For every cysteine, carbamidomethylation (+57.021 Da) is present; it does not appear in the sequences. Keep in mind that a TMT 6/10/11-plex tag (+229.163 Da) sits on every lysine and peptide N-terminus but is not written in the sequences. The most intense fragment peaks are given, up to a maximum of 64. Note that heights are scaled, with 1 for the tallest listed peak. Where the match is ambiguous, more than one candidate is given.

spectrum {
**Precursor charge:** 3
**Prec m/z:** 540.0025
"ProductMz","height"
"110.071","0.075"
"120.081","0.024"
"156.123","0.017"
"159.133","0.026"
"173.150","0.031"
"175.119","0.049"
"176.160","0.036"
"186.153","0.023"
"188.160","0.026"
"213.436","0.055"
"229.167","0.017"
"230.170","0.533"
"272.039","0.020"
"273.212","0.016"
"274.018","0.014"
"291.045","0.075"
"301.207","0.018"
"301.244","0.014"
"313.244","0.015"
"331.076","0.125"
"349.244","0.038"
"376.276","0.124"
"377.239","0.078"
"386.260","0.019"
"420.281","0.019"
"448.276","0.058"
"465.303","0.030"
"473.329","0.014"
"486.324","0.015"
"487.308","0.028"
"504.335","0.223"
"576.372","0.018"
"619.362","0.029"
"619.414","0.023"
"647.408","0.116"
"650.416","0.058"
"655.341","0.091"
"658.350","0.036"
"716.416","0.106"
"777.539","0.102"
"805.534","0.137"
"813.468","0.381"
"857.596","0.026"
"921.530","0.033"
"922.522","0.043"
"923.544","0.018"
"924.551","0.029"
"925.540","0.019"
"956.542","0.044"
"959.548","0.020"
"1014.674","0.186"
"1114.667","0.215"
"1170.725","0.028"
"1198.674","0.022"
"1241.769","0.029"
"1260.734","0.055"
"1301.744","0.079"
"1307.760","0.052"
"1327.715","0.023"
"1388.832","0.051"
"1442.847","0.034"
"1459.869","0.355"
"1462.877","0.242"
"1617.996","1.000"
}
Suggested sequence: FAKPPDQK
ID confidence: 99%
PTMs: only the fixed ones; Molecular formula: C67[13C]12H127N14[15N]3O18; Error: -0.1 ppm; Cleavages seen: 7 of 7; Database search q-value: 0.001; Protein match: Heterogeneous nuclear ribonucleoprotein Q (SYNCRIP, O60506); Protein positions: 405-412; Organism: Homo sapiens; Precursor neutral mass: 1616.986 Da; Residues the ladder does not order: none
Annotation:
- 120.081: immonium F
- 230.170: cleaved tag
- 349.244: a1
- 376.276: y1
- 377.239: b1
- 420.281: a2
- 448.276: b2
- 486.324: y2-H2O
- 487.308: y2-NH3
- 504.335: y2
- 619.362: y3
- 716.416: y4
- 777.539: a3
- 805.534: b3
- 813.468: y5
- 1114.667: b6
- 1170.725: y6
- 1241.769: y7
- 1617.996: parent

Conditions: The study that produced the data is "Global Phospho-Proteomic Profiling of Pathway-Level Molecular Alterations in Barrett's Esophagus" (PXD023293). The biological source of the sample is Homo sapiens. Sample conditions: material: esophageal biopsy; multiplexed: Barrett's esophagus, paired adjacent normal and non-Barrett's control biopsies. Digestion of the proteins employed trypsin. Source instrument: Q Exactive HF-X. Where isotope peaks gave a fragment's charge, it was converted to its singly charged m/z.